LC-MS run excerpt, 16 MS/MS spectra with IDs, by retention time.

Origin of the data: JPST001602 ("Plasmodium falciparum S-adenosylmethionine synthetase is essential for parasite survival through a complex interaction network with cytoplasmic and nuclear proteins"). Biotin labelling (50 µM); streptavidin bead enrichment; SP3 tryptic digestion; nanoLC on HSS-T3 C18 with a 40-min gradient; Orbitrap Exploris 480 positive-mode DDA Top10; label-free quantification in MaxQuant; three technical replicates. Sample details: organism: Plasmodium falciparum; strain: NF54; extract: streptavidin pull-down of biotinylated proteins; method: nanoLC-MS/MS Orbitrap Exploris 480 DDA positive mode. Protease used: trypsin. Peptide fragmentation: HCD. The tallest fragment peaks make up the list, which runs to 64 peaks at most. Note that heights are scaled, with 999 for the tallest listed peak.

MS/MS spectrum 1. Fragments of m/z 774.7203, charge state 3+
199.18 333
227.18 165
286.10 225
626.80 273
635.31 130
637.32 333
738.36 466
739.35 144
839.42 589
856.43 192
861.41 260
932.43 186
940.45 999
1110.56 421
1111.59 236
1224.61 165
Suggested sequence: ILKEEENNQNGLTTTSTTSNK, 90%
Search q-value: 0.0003 | Order taken from the database: K3-N7, N8-Q9, S16-K21
Peak identities: 199.18: a2, 227.18: b2, 626.80: b11-NH3++, 635.31: b11++, 637.32: y6, 738.36: y7, 839.42: y8, 856.43: b7, 940.45: y9, 1110.56: y11, 1224.61: y12

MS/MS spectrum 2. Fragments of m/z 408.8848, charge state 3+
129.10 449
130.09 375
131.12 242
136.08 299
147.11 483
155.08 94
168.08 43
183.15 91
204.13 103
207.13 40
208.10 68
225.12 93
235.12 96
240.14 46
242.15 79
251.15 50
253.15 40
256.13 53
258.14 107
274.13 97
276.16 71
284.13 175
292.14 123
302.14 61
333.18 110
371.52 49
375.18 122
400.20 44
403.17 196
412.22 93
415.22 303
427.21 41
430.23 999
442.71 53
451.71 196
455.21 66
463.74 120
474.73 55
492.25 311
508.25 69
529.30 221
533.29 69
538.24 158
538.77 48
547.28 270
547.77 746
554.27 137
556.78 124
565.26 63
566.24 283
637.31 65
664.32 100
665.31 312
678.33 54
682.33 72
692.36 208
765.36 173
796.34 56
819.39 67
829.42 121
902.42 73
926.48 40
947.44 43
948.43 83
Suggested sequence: IQGPHYVPGEK, 99%
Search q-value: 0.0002 | Order taken from the database: I1-Q2
Peak identities: 129.10: y1-H2O, 130.09: y1-NH3, 136.08: Imm-Y, 147.11: y1, 155.08: int. GP, 207.13: int. PH-CO, 225.12: b2-NH3, 235.12: int. PH, 242.15: b2, 258.14: y2-H2O, 276.16: y2, 284.13: int. PGE, 292.14: int. GPH, 333.18: y3, 400.20: int. HYV, 412.22: y4-H2O, 415.22: y7++, 430.23: y4, 455.21: int. GPHY, 463.74: y8++, 492.25: y9++, 529.30: y5, 533.29: b5, 547.28: y10-H2O++, 547.77: y10-NH3++, 692.36: y6, 829.42: y7, 926.48: y8

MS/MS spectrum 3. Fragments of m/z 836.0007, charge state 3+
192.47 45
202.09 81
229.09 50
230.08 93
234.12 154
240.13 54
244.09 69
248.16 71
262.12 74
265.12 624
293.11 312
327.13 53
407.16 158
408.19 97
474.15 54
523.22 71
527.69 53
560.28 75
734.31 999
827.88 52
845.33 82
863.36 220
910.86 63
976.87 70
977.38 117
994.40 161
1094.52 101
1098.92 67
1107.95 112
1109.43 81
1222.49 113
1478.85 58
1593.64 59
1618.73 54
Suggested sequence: YENFDNEDEKNNMEPNDC(cam)TK, 99%
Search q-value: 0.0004 | Order taken from the database: Y1-E2, F4-K10, P15-N16, T19-K20
Peak identities: 229.09: int. NN, 230.08: int. DN, 234.12: int. NF-CO, 244.09: int. EN, 248.16: y2, 262.12: int. NF, 265.12: a2, 293.11: b2, 327.13: int. PND, 407.16: b3, 408.19: y3, 474.15: int. DNED, 523.22: y4, 734.31: y6, 863.36: y7, 910.86: y15-NH3++, 994.40: y8, 1098.92: y18-NH3++, 1222.49: y10

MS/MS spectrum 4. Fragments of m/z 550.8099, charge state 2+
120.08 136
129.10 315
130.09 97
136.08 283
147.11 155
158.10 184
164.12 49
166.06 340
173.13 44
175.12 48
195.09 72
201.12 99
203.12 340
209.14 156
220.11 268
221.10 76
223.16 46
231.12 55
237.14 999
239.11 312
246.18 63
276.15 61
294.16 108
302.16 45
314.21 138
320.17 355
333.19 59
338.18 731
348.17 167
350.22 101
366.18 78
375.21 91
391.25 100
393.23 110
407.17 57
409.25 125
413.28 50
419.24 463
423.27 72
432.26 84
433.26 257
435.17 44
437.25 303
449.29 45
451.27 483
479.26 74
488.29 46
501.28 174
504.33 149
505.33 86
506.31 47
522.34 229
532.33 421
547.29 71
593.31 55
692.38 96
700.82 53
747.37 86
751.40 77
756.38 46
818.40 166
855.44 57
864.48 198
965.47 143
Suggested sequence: VHIENVYVK, 99%
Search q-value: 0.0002 | Order taken from the database: none
Peak identities: 129.10: y1-H2O, 130.09: y1-NH3, 136.08: Imm-Y, 147.11: y1, 209.14: a2, 237.14: b2, 246.18: y2, 350.22: b3, 451.27: a4, 479.26: b4, 501.28: y8++, 593.31: b5, 692.38: b6, 751.40: y6, 855.44: b7, 864.48: y7
Probably mixed in: MVEEGHFAAEDVASR, charge 3, m/z 549.92; its peaks: 175.12: y1, 231.12: b2, 333.19: y3, 432.26: y4, 747.37: y7, 818.40: y8, 965.47: y9

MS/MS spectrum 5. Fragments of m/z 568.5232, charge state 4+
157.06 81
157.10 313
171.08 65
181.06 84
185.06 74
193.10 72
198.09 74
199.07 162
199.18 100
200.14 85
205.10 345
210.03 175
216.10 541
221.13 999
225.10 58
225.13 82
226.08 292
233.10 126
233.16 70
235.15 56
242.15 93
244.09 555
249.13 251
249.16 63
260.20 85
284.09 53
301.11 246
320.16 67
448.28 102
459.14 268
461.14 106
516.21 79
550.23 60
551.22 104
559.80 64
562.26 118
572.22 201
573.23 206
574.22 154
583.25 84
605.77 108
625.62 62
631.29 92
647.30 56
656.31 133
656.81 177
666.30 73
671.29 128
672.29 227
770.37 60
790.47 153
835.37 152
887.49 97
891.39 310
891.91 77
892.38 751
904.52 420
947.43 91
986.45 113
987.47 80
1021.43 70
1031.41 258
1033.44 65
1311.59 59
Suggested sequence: TFLQNENITSHDDGTSHNLK, 90%
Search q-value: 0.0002 | Order taken from the database: T1-F2, L3-Q4, N5-I8, D12-N18, L19-K20
Peak identities: 221.13: a2, 249.13: b2, 260.20: y2, 562.26: y10++, 605.77: y11++, 647.30: y12-H2O++, 656.31: y12++, 656.81: y12++ iso1, 671.29: b18+++, 891.39: y16++, 986.45: y9, 1311.59: y12

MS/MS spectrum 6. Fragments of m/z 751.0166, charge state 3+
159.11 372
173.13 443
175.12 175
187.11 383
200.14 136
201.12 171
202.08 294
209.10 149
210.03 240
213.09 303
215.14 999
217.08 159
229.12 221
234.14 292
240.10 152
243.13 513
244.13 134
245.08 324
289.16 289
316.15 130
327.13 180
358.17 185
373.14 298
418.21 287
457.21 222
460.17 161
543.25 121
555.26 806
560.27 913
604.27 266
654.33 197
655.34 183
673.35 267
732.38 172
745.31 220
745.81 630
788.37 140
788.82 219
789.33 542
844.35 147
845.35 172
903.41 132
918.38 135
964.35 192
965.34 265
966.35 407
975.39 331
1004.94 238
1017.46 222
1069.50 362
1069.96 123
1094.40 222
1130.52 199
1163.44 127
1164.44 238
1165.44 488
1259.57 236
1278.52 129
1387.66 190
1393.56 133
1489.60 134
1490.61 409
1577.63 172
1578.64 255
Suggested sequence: IEDDVEYKEINDDLPNDSK, 99%
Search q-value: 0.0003 | Order taken from the database: I1-E2, D3-Y7, P15-D17, S18-K19
Peak identities: 215.14: a2, 234.14: y2, 243.13: b2, 327.13: int. PND, 543.25: y5-NH3, 560.27: y5, 655.34: y6-H2O, 673.35: y6, 788.37: y7, 903.41: y8, 1004.94: y17++, 1017.46: y9, 1130.52: y10, 1259.57: y11, 1387.66: y12

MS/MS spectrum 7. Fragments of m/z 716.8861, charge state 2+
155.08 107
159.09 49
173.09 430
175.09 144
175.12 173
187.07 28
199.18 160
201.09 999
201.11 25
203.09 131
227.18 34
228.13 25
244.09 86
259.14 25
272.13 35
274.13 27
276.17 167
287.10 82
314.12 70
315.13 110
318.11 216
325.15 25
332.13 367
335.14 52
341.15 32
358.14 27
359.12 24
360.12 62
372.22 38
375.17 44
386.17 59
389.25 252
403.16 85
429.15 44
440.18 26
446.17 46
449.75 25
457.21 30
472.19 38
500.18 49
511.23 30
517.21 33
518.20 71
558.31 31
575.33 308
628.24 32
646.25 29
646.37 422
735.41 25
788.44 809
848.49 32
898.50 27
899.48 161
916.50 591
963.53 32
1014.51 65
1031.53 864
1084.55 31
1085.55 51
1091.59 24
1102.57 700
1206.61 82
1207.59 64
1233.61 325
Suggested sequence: IIDQDINVEFVK, 90%
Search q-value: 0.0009 | Order taken from the database: N7-K12
Peak identities: 199.18: a2, 227.18: b2, 735.41: y6, 848.49: y7, 963.53: y8, 1091.59: y9, 1206.61: y10

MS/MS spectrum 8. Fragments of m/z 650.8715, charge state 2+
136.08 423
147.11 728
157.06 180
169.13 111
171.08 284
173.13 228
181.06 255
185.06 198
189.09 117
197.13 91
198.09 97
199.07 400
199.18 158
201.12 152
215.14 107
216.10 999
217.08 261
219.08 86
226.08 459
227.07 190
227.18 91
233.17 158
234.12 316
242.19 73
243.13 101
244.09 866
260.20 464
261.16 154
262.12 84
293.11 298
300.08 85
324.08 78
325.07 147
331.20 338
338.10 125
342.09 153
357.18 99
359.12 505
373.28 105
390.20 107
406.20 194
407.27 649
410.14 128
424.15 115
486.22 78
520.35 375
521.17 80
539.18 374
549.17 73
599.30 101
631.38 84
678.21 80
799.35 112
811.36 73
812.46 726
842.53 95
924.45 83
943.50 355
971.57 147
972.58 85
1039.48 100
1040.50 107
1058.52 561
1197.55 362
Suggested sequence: TDIENEIILLK, 99%
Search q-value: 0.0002 | Order taken from the database: T1-D2, N5-I8
Peak identities: 147.11: y1, 189.09: a2, 199.07: b2-H2O, 217.08: b2, 242.19: y2-H2O, 260.20: y2, 373.28: y3, 842.53: y7, 971.57: y8
Probably mixed in: NEDMYEIFLK, charge 2, m/z 651.31; its peaks: 244.09: b2, 359.12: b3, 407.27: y3, 520.35: y4, 812.46: y6, 943.50: y7, 1058.52: y8

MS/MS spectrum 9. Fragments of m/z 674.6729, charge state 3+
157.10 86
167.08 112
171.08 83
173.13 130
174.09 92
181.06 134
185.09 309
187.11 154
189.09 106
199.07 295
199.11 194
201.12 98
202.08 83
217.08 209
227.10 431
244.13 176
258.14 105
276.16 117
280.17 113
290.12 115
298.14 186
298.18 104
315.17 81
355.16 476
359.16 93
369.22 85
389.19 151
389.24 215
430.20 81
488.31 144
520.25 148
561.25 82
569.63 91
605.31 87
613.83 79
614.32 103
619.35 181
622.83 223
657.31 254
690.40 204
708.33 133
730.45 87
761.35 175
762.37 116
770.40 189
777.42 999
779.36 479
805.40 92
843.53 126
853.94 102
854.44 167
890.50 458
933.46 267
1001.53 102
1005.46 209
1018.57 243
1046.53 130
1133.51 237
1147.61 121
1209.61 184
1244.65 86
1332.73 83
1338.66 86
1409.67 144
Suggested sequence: ESVPSIAEYLYLHNQMK, 99%
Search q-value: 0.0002 | Order taken from the database: E1-S2, S5-I6, N14-K17
Peak identities: 189.09: a2, 199.07: b2-H2O, 217.08: b2, 280.17: int. PSI-H2O, 298.14: b3-H2O, 298.18: int. PSI, 369.22: int. PSIA, 389.19: y3-NH3, 520.25: y4, 569.63: y14+++, 605.31: y9++, 657.31: y5, 770.40: y6, 805.40: y13++, 853.94: y14++, 854.44: y14++ iso1, 933.46: y7, 1046.53: y8, 1209.61: y9, 1338.66: y10, 1409.67: y11

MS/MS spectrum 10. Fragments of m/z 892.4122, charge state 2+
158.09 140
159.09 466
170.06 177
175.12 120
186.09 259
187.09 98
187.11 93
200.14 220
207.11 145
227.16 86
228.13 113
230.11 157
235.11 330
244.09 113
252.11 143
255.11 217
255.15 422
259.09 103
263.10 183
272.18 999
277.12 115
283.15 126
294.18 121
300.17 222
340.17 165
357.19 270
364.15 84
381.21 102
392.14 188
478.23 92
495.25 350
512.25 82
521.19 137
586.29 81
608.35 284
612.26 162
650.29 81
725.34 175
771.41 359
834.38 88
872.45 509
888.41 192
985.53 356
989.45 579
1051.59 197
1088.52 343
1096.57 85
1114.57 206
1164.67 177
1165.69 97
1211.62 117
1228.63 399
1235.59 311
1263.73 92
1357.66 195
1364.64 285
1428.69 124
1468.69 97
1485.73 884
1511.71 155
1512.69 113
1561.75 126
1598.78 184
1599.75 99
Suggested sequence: NASFEFVTYLNYC(cam)R, 99%
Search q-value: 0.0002 | Order taken from the database: N1-A2, N11-C13
Peak identities: 158.09: a2, 175.12: y1, 186.09: b2, 255.11: b3-H2O, 364.15: int. SFE, 612.26: y4, 725.34: y5, 888.41: y6, 989.45: y7, 1088.52: y8, 1235.59: y9, 1364.64: y10, 1511.71: y11

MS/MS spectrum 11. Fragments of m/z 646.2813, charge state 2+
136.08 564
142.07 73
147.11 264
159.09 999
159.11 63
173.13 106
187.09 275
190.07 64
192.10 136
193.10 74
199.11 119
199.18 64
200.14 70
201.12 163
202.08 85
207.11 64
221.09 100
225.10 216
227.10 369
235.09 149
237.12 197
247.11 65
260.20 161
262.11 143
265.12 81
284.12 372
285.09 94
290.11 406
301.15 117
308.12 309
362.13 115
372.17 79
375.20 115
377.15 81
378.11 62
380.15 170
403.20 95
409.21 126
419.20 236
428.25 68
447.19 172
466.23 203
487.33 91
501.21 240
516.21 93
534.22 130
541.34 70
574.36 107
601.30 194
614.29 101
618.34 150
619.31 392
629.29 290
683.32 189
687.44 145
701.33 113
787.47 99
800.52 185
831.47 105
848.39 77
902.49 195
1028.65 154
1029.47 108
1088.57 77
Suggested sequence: MMDMNFLFDK, 90%
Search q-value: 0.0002 | Order taken from the database: M4-L7, F8-D9
Peak identities: 147.11: y1, 235.09: a2, 378.11: b3, 409.21: y3, 1029.47: y8
Probably mixed in: HSFEISFWDSNVNLIK, charge 3, m/z 645.99; its peaks: 225.10: b2, 260.20: y2, 372.17: b3, 487.33: y4, 501.21: b4, 614.29: b5, 701.33: b6, 787.47: y7, 848.39: b7, 902.49: y8, 1088.57: y9

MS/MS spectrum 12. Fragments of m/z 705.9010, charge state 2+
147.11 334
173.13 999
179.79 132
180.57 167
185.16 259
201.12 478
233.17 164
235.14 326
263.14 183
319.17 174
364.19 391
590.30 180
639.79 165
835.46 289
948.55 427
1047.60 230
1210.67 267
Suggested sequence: SIYVIDDFVLVK, 90%
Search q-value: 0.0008 | Order taken from the database: S1-I2, D6-V11
Peak identities: 147.11: y1, 173.13: a2, 201.12: b2, 235.14: int. YV-CO, 263.14: int. YV, 364.19: b3, 835.46: y7, 948.55: y8, 1047.60: y9, 1210.67: y10

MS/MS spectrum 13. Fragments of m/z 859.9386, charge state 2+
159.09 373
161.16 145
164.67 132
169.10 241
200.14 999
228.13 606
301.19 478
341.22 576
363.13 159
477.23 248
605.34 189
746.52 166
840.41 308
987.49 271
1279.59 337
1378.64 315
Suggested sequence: NLLVEYFYSLSNEK, 90%
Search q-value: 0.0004 | Order taken from the database: N1-L2, E5-Y6, Y8-L10, S11-K14
Peak identities: 200.14: a2, 228.13: b2, 341.22: b3, 477.23: y4, 840.41: y7, 987.49: y8, 1279.59: y10

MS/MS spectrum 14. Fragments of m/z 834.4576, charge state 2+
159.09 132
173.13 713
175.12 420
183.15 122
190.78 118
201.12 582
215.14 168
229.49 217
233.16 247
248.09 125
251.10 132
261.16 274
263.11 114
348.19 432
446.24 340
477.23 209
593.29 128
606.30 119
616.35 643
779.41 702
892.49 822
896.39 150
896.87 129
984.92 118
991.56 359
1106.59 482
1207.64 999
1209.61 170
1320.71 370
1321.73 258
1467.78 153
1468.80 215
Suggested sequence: SIFLTDVIYGIGVDR, 99%
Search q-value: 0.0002 | Order taken from the database: S1-I2, G10-I11, G12-D14
Peak identities: 173.13: a2, 175.12: y1, 201.12: b2, 215.14: int. LT, 233.16: int. IF-CO, 261.16: int. IF, 348.19: b3, 446.24: y4, 477.23: int. FLTD, 616.35: y6, 779.41: y7, 892.49: y8, 991.56: y9, 1106.59: y10, 1207.64: y11, 1320.71: y12, 1467.78: y13

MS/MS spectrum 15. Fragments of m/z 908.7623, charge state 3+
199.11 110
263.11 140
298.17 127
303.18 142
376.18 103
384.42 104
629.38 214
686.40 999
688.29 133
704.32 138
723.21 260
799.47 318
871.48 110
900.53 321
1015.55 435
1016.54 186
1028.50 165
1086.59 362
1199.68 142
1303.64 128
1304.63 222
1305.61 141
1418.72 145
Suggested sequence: FDVDNLVDMC(cam)NSDLADTIGNLVQR, 90%
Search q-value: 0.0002 | Order taken from the database: F1-D2, V3-L6, V7-D13, N20-V22, Q23-R24
Peak identities: 263.11: b2, 303.18: y2, 629.38: y5, 686.40: y6, 704.32: b6, 799.47: y7, 900.53: y8, 1015.55: y9, 1086.59: y10, 1199.68: y11

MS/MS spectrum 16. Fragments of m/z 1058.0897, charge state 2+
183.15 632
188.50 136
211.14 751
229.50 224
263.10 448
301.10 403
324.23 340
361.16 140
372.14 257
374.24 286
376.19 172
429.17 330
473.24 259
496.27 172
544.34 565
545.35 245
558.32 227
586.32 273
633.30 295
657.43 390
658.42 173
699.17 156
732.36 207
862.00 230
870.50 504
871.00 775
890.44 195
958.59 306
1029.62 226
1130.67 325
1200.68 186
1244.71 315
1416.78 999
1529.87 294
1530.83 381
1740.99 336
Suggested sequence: FDIPLLGDNTATSIIGLNIK, 99%
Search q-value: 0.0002 | Order taken from the database: F1-D2, G7-D8, T12-I14, G16-L17, N18-K20
Peak identities: 183.15: int. IP-CO, 211.14: int. IP, 263.10: b2, 324.23: int. IPL, 374.24: y3, 376.19: b3, 473.24: b4, 544.34: y5, 586.32: b5, 657.43: y6, 862.00: y17-NH3++, 870.50: y17++, 871.00: y17++ iso1, 958.59: y9, 1029.62: y10, 1130.67: y11, 1244.71: y12, 1416.78: y14, 1529.87: y15